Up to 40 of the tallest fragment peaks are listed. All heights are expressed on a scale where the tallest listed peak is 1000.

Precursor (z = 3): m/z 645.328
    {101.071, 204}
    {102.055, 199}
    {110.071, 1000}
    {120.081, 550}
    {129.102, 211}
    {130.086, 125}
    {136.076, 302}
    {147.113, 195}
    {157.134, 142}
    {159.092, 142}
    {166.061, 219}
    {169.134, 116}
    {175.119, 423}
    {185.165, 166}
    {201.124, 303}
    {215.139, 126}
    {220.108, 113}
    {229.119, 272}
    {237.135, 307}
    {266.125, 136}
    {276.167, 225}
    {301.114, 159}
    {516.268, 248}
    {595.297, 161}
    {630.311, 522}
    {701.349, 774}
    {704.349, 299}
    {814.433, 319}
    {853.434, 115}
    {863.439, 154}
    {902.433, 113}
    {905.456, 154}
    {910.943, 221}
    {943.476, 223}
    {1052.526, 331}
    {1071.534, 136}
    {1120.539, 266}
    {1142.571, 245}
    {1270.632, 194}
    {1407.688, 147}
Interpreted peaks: immonium Q 101.071, immonium E 102.055, immonium H 110.071, immonium F 120.081, y1 175.119, a2 201.124, b2 229.119, HQ internal 266.125, DNA internal 301.114, y4 516.268, y5 630.311, y6 701.349, y12^2+ 704.349, y7 814.433, y15^2+ 853.434, b8 863.439, y16-NH3^2+ 902.433, y16^2+ 910.943, y8 943.476, y9 1071.534, b10 1120.539, y10 1142.571, y11 1270.632, y12 1407.688
Peptide matches:
  IDNAIHQAQELANGFHR | firm, 99%
Mods: none
Calculated monoisotopic mass: 1932.9555 Da
Observed mass: 1932.962 Da
Residues whose order the peaks leave open: N3-I5, G14-H16

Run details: Digest: trypsin. Fragmentation type: HCD.